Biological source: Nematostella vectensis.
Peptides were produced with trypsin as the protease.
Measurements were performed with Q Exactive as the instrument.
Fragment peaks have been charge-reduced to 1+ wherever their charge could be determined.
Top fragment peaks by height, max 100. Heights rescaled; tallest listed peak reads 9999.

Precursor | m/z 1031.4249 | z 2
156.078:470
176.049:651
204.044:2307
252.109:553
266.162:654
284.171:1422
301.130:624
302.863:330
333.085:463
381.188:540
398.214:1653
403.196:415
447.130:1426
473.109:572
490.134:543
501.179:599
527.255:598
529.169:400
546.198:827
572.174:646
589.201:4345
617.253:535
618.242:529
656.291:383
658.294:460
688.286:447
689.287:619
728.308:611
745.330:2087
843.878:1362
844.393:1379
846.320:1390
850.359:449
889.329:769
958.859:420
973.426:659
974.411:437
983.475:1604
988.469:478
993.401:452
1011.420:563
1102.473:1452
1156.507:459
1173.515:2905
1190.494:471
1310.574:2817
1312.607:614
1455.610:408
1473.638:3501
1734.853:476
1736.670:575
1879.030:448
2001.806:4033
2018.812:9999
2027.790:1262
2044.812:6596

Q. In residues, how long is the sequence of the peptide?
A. It has 17 residues.

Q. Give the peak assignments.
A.
- 284.171: y2+ +HK
- 398.214: y3+ +N
- 527.255: y4+ +E
- 658.294: y5+ +M
- 745.330: y6+ +S
- 844.393: y7+ +V
- 1102.473: y9+ +EE
- 1173.515: y10+ +A
- 1310.574: y11+ +H
- 1473.638: y12+ +Y
- 843.878: y14++ +NV
- 204.044: b1+ +[Carbamyl]-C[Carbamidomethyl]
- 490.134: b4+ +GDN
- 589.201: b5+ +V
- 889.329: b7+ +YH
- 266.162: y2-H2O+
- 381.188: y3-NH3+
- 728.308: y6-NH3+
- 473.109: b4-NH3+
- 572.174: b5-NH3+
- 176.049: a1+
- 252.109: int(NH)
- 301.130: int(YH)

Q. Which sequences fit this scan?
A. [Carbamyl]-C[Carbamidomethyl]GDNVYHAEEVSMENHK, good

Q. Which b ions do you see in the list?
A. b1, b4, b5 and b7.